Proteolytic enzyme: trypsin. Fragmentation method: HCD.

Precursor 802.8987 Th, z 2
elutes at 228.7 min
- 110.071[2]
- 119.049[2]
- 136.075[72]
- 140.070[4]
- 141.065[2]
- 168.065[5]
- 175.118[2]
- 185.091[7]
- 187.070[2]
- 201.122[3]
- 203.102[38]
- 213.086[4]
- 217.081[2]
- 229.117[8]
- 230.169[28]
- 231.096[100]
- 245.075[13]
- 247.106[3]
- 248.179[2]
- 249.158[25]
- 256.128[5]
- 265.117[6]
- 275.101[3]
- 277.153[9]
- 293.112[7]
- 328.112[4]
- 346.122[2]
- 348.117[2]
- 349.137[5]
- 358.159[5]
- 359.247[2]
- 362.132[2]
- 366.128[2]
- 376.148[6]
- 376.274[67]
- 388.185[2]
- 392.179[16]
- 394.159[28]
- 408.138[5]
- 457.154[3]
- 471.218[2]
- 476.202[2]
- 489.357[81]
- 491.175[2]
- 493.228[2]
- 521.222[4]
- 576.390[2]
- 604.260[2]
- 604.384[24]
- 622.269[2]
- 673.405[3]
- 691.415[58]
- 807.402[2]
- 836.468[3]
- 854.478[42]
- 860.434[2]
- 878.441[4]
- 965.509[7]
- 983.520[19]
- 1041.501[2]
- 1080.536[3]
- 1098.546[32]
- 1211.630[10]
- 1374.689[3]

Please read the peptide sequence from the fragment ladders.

Converting the precursor at m/z 802.8987 (2+) to neutral mass gives 1603.783 Da.

Start at 19.018 (water plus a proton) and follow the y series from the C-terminus:
y1 376.274: +357.256 = K(+229.16)
y2 489.357: +113.083 = L/I
y3 604.384: +115.027 = D
y4 691.415: +87.031 = S
y5 854.478: +163.063 = Y
y6 983.520: +129.042 = E
y7 1098.546: +115.026 = D
y8 1211.630: +113.084 = L/I
y9 1374.689: +163.059 = Y
Between the last y ion and the whole peptide (MH+): 230.10 = tentatively E + T, or M + V, order unknown

Series: b; read from: N-terminus; start: a proton (1.007):
b2 231.096: +230.089 = tentatively E + T, order unknown
b3 394.159: +163.063 = Y
b5 622.269: +228.110 = tentatively D + L/I, or E + V, or M + P, order unknown

So far the sequence reads {230.089}YLDEYSDLK(tmt), with masses in place of the unread parts. Mass does not tell L from I, so L stands for either.

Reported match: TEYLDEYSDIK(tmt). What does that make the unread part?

230.089: TE, 230.090 by calculation
Its calculated mass is 1603.782 Da, and the precursor gives 1603.783.

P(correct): 0.99
Peak identities: imm Y = 136.075; int(LD-CO) = 201.122; a2 = 203.102; b2-H2O = 213.086; int(DE-CO) = 217.081; int(LD) = 229.117; intact tag = 230.169; b2 = 231.096; int(DE) = 245.075; int(YL-CO) = 249.158; int(EY-CO) = 265.117; int(EY-H2O) = 275.101; int(YL) = 277.153; int(EY) = 293.112; int(YSD-H2O) = 348.117; int(LDE) = 358.159; y1-NH3 = 359.247; int(YSD) = 366.128; b3-H2O = 376.148; y1 = 376.274; int(YLD) = 392.179; b3 = 394.159; int(DEY) = 408.138; y2 = 489.357; int(EYLD) = 521.222; b5-H2O = 604.260; y3 = 604.384; b5 = 622.269; y4-H2O = 673.405; y4 = 691.415; y5-H2O = 836.468; y5 = 854.478; y6-H2O = 965.509; y6 = 983.520; y7-H2O = 1080.536; y7 = 1098.546; y8 = 1211.630; y9 = 1374.689